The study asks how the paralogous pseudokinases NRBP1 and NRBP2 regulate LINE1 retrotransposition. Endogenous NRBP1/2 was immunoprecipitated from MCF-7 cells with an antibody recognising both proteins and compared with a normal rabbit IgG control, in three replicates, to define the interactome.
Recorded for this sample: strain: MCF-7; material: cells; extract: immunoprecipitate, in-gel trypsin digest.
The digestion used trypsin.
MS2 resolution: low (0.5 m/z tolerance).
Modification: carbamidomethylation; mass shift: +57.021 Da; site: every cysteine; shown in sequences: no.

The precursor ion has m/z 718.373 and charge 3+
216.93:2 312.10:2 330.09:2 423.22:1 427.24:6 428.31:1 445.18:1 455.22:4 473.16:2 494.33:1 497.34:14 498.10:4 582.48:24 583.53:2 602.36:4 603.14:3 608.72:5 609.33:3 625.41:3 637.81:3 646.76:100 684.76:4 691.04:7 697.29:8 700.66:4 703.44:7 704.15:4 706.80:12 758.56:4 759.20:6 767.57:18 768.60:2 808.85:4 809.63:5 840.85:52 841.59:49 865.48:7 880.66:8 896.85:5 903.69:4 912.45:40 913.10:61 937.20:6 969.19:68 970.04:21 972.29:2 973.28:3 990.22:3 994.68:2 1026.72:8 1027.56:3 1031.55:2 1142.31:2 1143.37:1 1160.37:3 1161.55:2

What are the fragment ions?
ion	m/z
y3+	423.22
y4+	494.33
y7+	865.48
y8++	497.34
y10++	582.48
y11++	646.76
y12++	703.44
y13++	767.57
y14++	840.85
y15++	912.45
y16++	969.19
y17++	1026.72
b2+	216.93
b3+	330.09
b4+	473.16
b10+	1160.37
b3-H2O+	312.10
b4-H2O+	455.22
b10+ iso1	1161.55

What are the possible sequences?
TDLE[+14.0157]M[+15.9949]QIEGLKEELAYLK (very likely, 90%)

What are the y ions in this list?
y3, y4, y7, y8, y10, y11, y12, y13, y14, y15, y16 and y17.